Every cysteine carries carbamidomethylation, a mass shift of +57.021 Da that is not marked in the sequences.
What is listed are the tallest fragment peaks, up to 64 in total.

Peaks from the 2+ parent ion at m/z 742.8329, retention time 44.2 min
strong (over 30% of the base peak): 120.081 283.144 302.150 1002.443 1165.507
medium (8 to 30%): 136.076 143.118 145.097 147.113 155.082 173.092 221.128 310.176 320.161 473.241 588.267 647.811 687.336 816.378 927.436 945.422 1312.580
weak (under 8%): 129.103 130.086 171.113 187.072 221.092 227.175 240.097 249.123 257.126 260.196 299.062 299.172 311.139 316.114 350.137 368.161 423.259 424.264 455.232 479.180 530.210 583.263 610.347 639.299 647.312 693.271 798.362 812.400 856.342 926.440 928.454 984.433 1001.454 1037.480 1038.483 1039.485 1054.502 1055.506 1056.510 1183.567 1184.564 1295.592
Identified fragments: [(120.081, "F immonium"), (1002.443, "y(8)"), (302.150, "b(3)-H2O"), (1165.507, "y(9)"), (283.144, "int FY-CO"), (136.076, "Y immonium"), (588.267, "y(4)"), (473.241, "y(3)"), (147.113, "y(1)"), (816.378, "y(6)"), (1312.580, "y(10)"), (173.092, "b(2)"), (310.176, "y(2)"), (145.097, "a(2)"), (221.128, "int TF-CO"), (687.336, "y(5)"), (945.422, "y(7)"), (320.161, "b(3)"), (155.082, "b(2)-H2O"), (311.139, "int FY"), (130.086, "y(1)-NH3"), (129.103, "y(1)-H2O"), (249.123, "int TF"), (455.232, "y(3)-H2O"), (316.114, "int GEQ(+0.98)"), (368.161, "int FYG"), (583.263, "y(9)^2"), (350.137, "int YGE"), (187.072, "int GE"), (984.433, "y(8)-H2O"), (479.180, "int YGEQ(+0.98)"), (798.362, "y(6)-H2O"), (221.092, "int YG")]
Rank 1: ATFYGEQ(+0.98)VDYYK - near certain, 99%
Theoretical neutral mass: 1483.6507 Da; Matched intensity: 79%; Backbone bonds with an ion: 10 of 11; Source protein: Ras GTPase-activating-like protein IQGAP1 (IQGAP1, P46940); Residues: 1517-1528; Taxon: Homo sapiens

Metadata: Biological source: Homo sapiens. Protein cleavage by trypsin. Fragmentation method: HCD.